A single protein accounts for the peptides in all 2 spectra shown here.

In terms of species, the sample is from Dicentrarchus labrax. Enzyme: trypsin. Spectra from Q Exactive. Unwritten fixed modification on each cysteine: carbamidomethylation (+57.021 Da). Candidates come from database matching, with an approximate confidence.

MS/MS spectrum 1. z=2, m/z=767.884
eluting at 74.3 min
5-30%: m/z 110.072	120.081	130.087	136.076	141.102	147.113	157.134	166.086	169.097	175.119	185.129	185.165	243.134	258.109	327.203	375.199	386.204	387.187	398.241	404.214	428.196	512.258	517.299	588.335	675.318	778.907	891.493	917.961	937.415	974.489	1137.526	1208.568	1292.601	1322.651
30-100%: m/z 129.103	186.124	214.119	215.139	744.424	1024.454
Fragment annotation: immonium H 110.07, immonium F 120.08, y1-H2O+ 129.10, y1-NH3+ 130.09, immonium Y 136.08, y1+ 147.11, int. IA-CO 157.13, int. IA 185.13, a2+ 186.12, b2+ 214.12, b3+ 327.20, y5+ 375.20, b4+ 398.24, y6+ 512.26, y7+ 675.32, y9+ 937.42, y10+ 1024.45, y11+ 1137.53, y12+ 1208.57
Likeliest peptide: NVIALSFDYHGGGGK, confident
Probable co-eluting peptide: IEDGNDFGVAIQEK, charge 2, m/z 767.87; its peaks: b2+ 243.13, y3+ 404.21, y4+ 517.30, y5+ 588.34, y7+ 744.42, y8+ 891.49

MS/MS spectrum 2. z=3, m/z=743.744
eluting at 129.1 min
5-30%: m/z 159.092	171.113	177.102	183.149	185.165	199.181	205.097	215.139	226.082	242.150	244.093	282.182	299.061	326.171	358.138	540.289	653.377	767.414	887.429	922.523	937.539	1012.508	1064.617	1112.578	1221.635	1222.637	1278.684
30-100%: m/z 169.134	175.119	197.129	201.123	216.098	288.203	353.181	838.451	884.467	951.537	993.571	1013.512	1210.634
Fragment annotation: int. PV-CO 169.13, y1+ 175.12, int. PV 197.13, a2+ 216.10, b2-H2O+ 226.08, b2+ 244.09, y2+ 288.20, int. EPV 326.17, y4+ 540.29, y5+ 653.38, y6+ 767.41, y7+ 838.45, y8+ 951.54, y17++ 993.57, y9+ 1064.62, b11+ 1278.68
Likeliest peptide: NEPVDRLPMLLIANLHDIR, confident

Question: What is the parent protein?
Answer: Low density lipoprotein receptor-related protein 1Ab (LOC127376798, A0A8C4EJQ8).